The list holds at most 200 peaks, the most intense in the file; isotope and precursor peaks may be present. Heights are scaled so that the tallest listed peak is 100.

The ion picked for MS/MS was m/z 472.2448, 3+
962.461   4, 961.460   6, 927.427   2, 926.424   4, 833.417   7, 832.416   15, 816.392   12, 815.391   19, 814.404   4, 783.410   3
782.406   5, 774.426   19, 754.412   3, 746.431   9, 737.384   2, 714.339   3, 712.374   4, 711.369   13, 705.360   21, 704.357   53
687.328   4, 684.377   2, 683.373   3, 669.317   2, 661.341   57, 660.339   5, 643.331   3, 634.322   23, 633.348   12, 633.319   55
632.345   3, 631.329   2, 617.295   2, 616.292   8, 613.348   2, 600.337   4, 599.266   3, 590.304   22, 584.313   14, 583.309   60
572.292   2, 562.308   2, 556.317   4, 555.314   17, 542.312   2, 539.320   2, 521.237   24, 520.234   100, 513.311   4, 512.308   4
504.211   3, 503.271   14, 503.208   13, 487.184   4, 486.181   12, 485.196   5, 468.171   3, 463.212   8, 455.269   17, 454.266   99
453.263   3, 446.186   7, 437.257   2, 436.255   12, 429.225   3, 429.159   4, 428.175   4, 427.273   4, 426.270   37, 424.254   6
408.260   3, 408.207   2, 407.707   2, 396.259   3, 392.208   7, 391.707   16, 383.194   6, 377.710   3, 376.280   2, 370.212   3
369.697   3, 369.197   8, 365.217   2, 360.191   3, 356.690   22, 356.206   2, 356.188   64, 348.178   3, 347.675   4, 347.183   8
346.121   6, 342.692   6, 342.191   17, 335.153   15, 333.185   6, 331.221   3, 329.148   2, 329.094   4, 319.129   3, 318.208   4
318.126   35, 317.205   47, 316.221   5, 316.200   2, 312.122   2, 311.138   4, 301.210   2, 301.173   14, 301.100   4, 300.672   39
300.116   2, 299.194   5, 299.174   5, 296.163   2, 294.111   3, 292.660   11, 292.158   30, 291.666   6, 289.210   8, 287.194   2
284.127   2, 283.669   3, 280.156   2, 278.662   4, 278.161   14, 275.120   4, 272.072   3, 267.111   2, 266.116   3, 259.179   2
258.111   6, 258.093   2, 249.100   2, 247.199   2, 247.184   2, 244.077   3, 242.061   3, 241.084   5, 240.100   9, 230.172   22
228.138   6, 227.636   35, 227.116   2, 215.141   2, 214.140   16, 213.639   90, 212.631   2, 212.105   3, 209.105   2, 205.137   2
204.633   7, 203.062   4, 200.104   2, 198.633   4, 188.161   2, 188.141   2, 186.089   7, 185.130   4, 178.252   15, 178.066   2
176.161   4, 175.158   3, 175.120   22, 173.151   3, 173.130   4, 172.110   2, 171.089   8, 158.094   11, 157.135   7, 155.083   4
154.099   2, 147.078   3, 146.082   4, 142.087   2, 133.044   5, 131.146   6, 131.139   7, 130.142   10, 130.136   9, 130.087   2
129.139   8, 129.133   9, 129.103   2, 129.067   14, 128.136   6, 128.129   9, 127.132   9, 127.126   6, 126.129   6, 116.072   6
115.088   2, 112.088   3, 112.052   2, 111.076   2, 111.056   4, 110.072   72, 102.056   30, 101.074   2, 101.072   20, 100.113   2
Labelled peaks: 175.120 (y1), 335.153 (y2), 463.212 (y3), 520.234 (y4), 633.319 (y5), 704.357 (y6), 832.416 (y7), 961.460 (y8), 317.205 (b1), 454.266 (b2), 227.636 (b2^2), 583.309 (b3), 292.158 (b3^2), 711.369 (b4), 356.188 (b4^2), 782.406 (b5), 391.707 (b5^2), 158.094 (y1-17), 318.126 (y2-17), 446.186 (y3-17), 503.208 (y4-17), 616.292 (y5-17), 687.328 (y6-17), 815.391 (y7-17), 436.255 (b2-18), 347.183 (b4-18^2), 347.675 (b4-17^2), 383.194 (b5-17^2), 289.210 (a1), 426.270 (a2), 555.314 (a3), 683.373 (a4), 754.412 (a5), 157.135 (internal AL-28), 172.110 (internal QA-28), 185.130 (internal AL), 186.089 (internal GQ), 200.104 (internal QA), 240.100 (internal EQ-18), 249.100 (internal HE-18), 258.111 (internal EQ), 267.111 (internal HE), 299.174 (internal LGQ), 311.138 (internal EQA-18), 329.148 (internal EQA), 346.121 (internal GQC(+57.02)), 370.212 (internal QALG), 101.072 (imm Q), 102.056 (imm E), 110.072 (imm H), 112.088 (imm R-17), 133.044 (imm C(cam)), 230.172 (cleaved tag), 126.129 (reporter), 127.126 (reporter), 127.132 (reporter), 128.129 (reporter), 128.136 (reporter), 129.133 (reporter), 129.139 (reporter), 130.136 (reporter), 130.142 (reporter), 131.139 (reporter), 131.146 (reporter), 111.076 (imm H isotope), 228.138 (b2^2 isotope), 292.660 (b3^2 isotope), 318.208 (b1 isotope), 319.129 (y2-17 isotope), 348.178 (b4-17^2 isotope), 356.690 (b4^2 isotope), 392.208 (b5^2 isotope), 427.273 (a2 isotope), 437.257 (b2-18 isotope), 455.269 (b2 isotope), 504.211 (y4-17 isotope), 521.237 (y4 isotope), 556.317 (a3 isotope), 584.313 (b3 isotope), 617.295 (y5-17 isotope), 634.322 (y5 isotope), 684.377 (a4 isotope), 705.360 (y6 isotope), 712.374 (b4 isotope), 783.410 (b5 isotope), 816.392 (y7-17 isotope), 833.417 (y7 isotope), 962.461 (y8 isotope)
Leading candidate: (+229.16)-SHEQALGQC(+57.02)R, near certain, 99%
Modifications: a TMT 6/10/11-plex tag on the N-terminus and carbamidomethylation on C9; Formula: C54[13C]4H96N19[15N]O19S; Calculated mass: 1413.6986 Da; Precursor error: +9.9 ppm; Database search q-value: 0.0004; Taxon: Desulfitobacterium hafniense; Termini: one end was not made by the enzyme

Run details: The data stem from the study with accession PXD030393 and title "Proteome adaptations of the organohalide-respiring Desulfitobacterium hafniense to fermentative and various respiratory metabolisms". Species sampled: Desulfitobacterium hafniense DCB-2. The peptides result from digestion with trypsin. These are HCD spectra acquired on Orbitrap Fusion Lumos.